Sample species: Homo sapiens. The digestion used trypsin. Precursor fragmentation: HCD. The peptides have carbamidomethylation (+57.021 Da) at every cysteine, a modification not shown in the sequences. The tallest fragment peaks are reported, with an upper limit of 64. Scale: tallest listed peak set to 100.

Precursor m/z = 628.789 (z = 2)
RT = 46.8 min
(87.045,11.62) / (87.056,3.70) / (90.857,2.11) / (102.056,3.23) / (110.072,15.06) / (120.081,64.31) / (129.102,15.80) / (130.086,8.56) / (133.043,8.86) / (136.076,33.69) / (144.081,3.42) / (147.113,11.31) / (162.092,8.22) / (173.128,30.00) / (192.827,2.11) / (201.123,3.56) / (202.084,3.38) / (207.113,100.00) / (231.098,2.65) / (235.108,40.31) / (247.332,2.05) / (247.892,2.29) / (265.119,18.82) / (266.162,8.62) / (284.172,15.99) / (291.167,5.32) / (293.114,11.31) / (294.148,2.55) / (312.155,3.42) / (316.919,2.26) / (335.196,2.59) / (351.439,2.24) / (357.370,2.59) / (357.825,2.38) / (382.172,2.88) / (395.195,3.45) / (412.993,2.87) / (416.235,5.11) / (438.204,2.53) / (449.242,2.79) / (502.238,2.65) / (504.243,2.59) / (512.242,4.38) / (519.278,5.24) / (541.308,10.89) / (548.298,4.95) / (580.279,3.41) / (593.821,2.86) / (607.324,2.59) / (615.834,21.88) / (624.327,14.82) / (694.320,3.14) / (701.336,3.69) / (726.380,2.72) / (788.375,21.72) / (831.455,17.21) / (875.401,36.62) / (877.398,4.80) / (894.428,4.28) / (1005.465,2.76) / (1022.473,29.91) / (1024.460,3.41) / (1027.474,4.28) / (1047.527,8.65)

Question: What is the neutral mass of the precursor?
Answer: From (m/z − 1.00728) × 2 we get 1255.563 Da.

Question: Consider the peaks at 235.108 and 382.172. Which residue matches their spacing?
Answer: Gap 147.064: phenylalanine (F), residue mass 147.068.

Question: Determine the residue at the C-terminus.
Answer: It is lysine (K).

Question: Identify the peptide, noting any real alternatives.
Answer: SFFSSCGSLHK
How sure: 0.99

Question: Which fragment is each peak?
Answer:
imm H 110.07
imm F 120.08
y1-H2O 129.10
y1-NH3 130.09
imm C(cam) 133.04
y1 147.11
internal SL-CO 173.13
internal SL 201.12
a2 207.11
b2 235.11
y2-H2O 266.16
y2 284.17
b3 382.17
y8 2+ 438.20
y5 541.31
y6 701.34
y7 788.38
y8 875.40
y9 1022.47

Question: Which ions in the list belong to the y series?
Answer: y1, y2, y5, y6, y7, y8 and y9.

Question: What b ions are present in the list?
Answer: b2 and b3.

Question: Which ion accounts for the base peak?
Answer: m/z 207.113: a2, the first 2 residues (SF), charge 1+, minus CO.